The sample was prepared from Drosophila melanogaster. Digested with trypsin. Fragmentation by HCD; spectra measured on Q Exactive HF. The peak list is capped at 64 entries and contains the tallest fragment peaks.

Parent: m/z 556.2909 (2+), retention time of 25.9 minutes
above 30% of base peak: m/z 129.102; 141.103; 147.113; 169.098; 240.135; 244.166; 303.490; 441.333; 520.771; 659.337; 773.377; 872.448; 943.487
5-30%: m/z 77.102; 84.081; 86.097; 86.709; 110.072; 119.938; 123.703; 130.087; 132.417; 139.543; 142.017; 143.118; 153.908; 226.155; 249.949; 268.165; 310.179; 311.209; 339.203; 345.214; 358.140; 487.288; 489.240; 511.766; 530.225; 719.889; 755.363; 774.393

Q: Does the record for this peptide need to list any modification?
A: The answer is no.

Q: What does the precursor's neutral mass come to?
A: By the relation M = (m/z − 1.00728) × 2, M is 1110.567 Da.

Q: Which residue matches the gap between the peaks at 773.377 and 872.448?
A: It works out to 99.071, which fits valine (V) (residue mass 99.068).

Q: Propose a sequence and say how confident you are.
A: APAVNGDAATPK (prob. 99%)

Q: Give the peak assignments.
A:
| m/z | ion |
|---|---|
| 84.081 | imm(K-NH3) |
| 129.102 | y(1)-H2O+ |
| 130.087 | y(1)-NH3+ |
| 141.103 | a(2)+ |
| 147.113 | y(1)+ |
| 169.098 | b(2)+ |
| 226.155 | y(2)-H2O+ |
| 240.135 | b(3)+ |
| 244.166 | y(2)+ |
| 268.165 | int(PAV) |
| 311.209 | a(4)+ |
| 339.203 | b(4)+ |
| 345.214 | y(3)+ |
| 487.288 | y(5)+ |
| 511.766 | y(11)-H2O++ |
| 520.771 | y(11)++ |
| 659.337 | y(7)+ |
| 755.363 | y(8)-H2O+ |
| 773.377 | y(8)+ |
| 872.448 | y(9)+ |
| 943.487 | y(10)+ |

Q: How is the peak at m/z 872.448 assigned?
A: You are looking at y(9)+ at m/z 872.448, which corresponds to the last 9 residues (VNGDAATPK), charge 1+.

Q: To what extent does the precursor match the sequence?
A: Calc. m/z 556.2907, error +0.3 ppm.

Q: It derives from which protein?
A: A-kinase anchor protein 200 (Akap200, Q9VLL3), residues 40 to 51.

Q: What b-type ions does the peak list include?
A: b2, b3 and b4.